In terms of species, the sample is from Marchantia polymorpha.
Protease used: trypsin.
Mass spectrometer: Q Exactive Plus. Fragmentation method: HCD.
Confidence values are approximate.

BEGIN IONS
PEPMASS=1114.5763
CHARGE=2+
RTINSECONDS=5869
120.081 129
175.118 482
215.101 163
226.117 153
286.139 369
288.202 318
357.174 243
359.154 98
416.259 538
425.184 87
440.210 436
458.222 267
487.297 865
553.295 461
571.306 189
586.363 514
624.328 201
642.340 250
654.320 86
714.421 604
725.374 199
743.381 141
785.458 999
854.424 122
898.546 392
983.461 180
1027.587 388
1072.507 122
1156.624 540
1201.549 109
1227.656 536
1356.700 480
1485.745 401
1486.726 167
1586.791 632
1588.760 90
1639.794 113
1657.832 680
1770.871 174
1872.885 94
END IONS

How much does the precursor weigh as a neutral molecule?
M = (m/z − 1.00728) × 2 = 2227.138 Da.

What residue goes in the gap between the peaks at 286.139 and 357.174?
The peaks are 71.035 apart, matching alanine (A) with residue mass 71.037.

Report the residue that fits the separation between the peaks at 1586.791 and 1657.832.
Observed difference: 71.041. Matching residue: alanine (A). Residue mass: 71.037.

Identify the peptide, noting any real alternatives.
DVAATLATEEAEEIAQVAQLR
Confidence in the match: firm
Competing matches: -

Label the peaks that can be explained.
175.118 → y1
215.101 → b2
286.139 → b3
288.202 → y2
357.174 → b4
416.259 → y3
440.210 → b5-H2O
458.222 → b5
487.297 → y4
553.295 → b6-H2O
571.306 → b6
586.363 → y5
624.328 → b7-H2O
642.340 → b7
714.421 → y6
725.374 → b8-H2O
743.381 → b8
785.458 → y7
854.424 → b9-H2O
898.546 → y8
983.461 → b10-H2O
1027.587 → y9
1072.507 → b11
1156.624 → y10
1201.549 → b12
1227.656 → y11
1356.700 → y12
1485.745 → y13
1586.791 → y14
1657.832 → y15

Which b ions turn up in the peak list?
b2, b3, b4, b5, b6, b7, b8, b11 and b12.

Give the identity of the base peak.
For m/z 785.458, the assignment is y7: the last 7 residues (AQVAQLR), charge 1+.

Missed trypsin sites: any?
No site was missed.